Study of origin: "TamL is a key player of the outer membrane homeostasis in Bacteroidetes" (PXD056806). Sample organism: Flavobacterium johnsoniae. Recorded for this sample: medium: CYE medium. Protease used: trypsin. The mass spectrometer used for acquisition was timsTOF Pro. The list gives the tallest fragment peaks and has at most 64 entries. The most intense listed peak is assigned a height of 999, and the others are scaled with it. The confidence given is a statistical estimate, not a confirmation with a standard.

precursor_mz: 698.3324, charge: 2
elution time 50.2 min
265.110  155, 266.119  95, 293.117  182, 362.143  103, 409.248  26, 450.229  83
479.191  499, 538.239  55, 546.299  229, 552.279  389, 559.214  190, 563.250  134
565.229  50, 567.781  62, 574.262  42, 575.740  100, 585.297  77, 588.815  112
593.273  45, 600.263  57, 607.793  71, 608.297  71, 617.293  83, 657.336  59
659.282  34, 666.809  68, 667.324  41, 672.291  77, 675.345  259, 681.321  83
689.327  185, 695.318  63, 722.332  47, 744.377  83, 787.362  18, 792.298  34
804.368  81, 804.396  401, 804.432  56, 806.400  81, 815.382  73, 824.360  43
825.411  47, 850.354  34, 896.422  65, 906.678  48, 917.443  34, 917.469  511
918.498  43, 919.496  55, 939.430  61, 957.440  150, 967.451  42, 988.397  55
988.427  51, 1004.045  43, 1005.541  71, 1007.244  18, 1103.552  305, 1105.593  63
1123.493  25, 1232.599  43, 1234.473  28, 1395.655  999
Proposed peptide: YEWLEEHYVK (prob. 0.99)
Mods: none | Error: -0.3 ppm | Backbone bonds with an ion: 8 of 9 | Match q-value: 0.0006 | Protein match: Chromosomal replication initiator protein DnaA (dnaA, A0A1J7BZ45) | Protein positions: 52-61 | Taxon: Flavobacterium johnsoniae | Observed mass: 1394.650 Da | Cleavage: one end was not made by the enzyme | Stretches of unproven order: V9-K10
Fragment annotation:
265.110  155 (?), 266.119  95 (?), 293.117  182 (b(2)), 362.143  103 (?), 409.248  26 (y(3)), 450.229  83 (y(7)-H2O^2+)
479.191  499 (b(3)), 538.239  55 (?), 546.299  229 (y(4)), 552.279  389 (y(8)^2+), 559.214  190 (EEHY internal), 563.250  134 (?)
565.229  50 (?), 567.781  62 (?), 574.262  42 (b(4)-H2O), 575.740  100 (b(8)^2+), 585.297  77 (?), 588.815  112 (?)
593.273  45 (?), 600.263  57 (?), 607.793  71 (y(9)-H2O^2+), 608.297  71 (y(9)-NH3^2+), 617.293  83 (?), 657.336  59 (y(5)-H2O)
659.282  34 (?), 666.809  68 (?), 667.324  41 (?), 672.291  77 (?), 675.345  259 (y(5)), 681.321  83 (?)
689.327  185 (p-H2O^2+), 695.318  63 (?), 722.332  47 (?), 744.377  83 (?), 787.362  18 (y(6)-NH3), 792.298  34 (?)
804.368  81 (?), 804.396  401 (y(6)), 804.432  56 (?), 806.400  81 (?), 815.382  73 (?), 824.360  43 (?)
825.411  47 (?), 850.354  34 (b(6)), 896.422  65 (?), 906.678  48 (?), 917.443  34 (?), 917.469  511 (y(7))
918.498  43 (?), 919.496  55 (?), 939.430  61 (?), 957.440  150 (?), 967.451  42 (?), 988.397  55 (?)
988.427  51 (?), 1004.045  43 (?), 1005.541  71 (?), 1007.244  18 (?), 1103.552  305 (y(8)), 1105.593  63 (?)
1123.493  25 (?), 1232.599  43 (y(9)), 1234.473  28 (?), 1395.655  999 (p)